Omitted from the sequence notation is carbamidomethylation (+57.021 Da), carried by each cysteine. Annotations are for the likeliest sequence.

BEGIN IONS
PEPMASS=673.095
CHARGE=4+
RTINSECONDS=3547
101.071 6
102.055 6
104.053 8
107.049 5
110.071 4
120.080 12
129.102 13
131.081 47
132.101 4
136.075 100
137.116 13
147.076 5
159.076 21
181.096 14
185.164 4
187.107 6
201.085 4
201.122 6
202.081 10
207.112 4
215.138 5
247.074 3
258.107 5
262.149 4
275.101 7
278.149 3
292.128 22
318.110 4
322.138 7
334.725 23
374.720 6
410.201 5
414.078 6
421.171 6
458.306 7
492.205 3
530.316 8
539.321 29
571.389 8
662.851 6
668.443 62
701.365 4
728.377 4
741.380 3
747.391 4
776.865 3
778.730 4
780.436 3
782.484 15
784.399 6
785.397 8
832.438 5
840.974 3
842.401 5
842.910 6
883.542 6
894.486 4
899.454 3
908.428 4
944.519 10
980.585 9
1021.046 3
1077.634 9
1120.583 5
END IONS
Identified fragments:
| m/z | ion |
|---|---|
| 132.10 | y1 +L |
| 458.31 | y4 +RLG |
| 571.39 | y5 +I |
| 668.44 | y6 +P |
| 334.73 | y6^2 |
| 782.48 | y7 +N |
| 980.59 | y9 +PT |
| 1077.63 | y10 +P |
| 539.32 | y10^2 |
| 840.97 | y15^2 |
| 1120.58 | y20^2 |
| 747.39 | y20^3 |
| 159.08 | b2 +SA |
| 322.14 | b3 +Y |
| 530.32 | y10-18^2 |
| 131.08 | a2 |
| 201.09 | internal EA |
| 201.12 | internal IS |
| 247.07 | internal MD |
| 258.11 | internal QE |
| 292.13 | internal YQ |
| 318.11 | internal AMD |
| 410.20 | internal PPTN |
| 421.17 | internal YQE |
| 492.21 | internal AYQE |
| 101.07 | immonium Q |
| 102.06 | immonium E |
| 104.05 | immonium M |
| 136.08 | immonium Y |
Peptide candidates:
* SAYQEAMDISKKEMPPTNPIRLGL	confident, 99%
Calculated mass: 2688.3615 Da | Explained intensity: 68% | Source protein: 14-3-3 protein sigma (SFN, P31947) | Observed mass: 2688.351 Da | Residues whose order the peaks leave open: S1-A2, E5-I9, S10-M14, P16-T17, R21-G23

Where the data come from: This one is from Homo sapiens. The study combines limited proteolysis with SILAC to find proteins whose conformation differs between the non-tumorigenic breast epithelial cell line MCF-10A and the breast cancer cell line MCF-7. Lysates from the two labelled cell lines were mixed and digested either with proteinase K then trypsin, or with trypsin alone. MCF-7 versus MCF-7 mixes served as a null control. SILAC-labelled cell lysates mixed, limited proteolysis with proteinase K followed by trypsin (double digestion) or trypsin only (single digestion); bottom-up LC-MS/MS on a Q Exactive, three technical injections per biological replicate. The sample: material: cell lysate; method: SILAC, Q Exactive; silac pair: MCF-10A vs MCF-7. Ion dissociation was performed by HCD.